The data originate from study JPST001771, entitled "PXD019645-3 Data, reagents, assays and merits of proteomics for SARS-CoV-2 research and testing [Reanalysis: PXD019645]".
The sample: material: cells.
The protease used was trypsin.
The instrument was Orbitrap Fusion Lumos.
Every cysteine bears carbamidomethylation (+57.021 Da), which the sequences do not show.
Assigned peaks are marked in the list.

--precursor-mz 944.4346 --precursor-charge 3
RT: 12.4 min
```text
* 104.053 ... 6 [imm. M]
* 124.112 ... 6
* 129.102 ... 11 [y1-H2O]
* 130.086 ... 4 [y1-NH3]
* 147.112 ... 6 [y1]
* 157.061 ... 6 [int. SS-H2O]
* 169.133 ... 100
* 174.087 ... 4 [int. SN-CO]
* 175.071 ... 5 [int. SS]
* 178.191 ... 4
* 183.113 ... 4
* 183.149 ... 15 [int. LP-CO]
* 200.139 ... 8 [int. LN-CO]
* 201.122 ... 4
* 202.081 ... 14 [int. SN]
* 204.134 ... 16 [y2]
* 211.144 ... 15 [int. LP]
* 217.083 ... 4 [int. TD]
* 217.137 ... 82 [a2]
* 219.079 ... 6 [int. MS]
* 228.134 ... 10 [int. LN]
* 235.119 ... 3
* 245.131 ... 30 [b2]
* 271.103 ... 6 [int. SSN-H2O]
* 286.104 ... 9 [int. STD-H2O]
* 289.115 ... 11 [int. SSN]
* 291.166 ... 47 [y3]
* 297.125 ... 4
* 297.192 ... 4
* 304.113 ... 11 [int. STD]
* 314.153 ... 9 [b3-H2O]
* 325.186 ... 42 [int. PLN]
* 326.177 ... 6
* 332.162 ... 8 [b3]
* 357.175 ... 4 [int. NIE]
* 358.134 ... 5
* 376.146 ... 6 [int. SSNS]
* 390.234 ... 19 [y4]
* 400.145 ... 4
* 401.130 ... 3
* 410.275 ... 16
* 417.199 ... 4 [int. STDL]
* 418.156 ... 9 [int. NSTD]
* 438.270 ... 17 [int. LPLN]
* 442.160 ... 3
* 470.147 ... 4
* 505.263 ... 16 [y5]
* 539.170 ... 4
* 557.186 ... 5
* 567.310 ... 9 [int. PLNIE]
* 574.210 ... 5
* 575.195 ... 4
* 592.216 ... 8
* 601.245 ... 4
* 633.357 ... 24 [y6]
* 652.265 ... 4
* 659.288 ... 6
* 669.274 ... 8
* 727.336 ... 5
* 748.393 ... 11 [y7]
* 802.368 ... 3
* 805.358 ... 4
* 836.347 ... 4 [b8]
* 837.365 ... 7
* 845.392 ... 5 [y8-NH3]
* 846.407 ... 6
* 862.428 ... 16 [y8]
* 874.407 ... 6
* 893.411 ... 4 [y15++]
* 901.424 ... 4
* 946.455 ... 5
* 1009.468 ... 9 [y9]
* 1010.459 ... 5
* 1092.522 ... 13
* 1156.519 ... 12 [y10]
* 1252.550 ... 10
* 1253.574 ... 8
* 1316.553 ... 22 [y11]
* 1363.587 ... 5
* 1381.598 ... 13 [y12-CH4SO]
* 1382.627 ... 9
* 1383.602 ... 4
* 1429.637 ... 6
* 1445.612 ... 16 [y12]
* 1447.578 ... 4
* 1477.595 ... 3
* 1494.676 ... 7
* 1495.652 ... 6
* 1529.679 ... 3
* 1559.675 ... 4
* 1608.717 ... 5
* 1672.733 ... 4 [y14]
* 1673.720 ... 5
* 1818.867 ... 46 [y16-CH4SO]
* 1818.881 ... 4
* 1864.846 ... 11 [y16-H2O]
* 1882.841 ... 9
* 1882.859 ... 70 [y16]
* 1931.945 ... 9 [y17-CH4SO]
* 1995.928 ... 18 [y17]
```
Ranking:
#1 LMSSNSTDLPLNIECFM(+15.99)NDKDVSGK - high, 99%
Monoisotopic mass: 2830.2823 Da
Bond coverage: 18 of 24
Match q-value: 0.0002
Measured neutral mass: 2830.282 Da
Order not fixed by the main ion series: L1-M2, S4-D8, N12-I13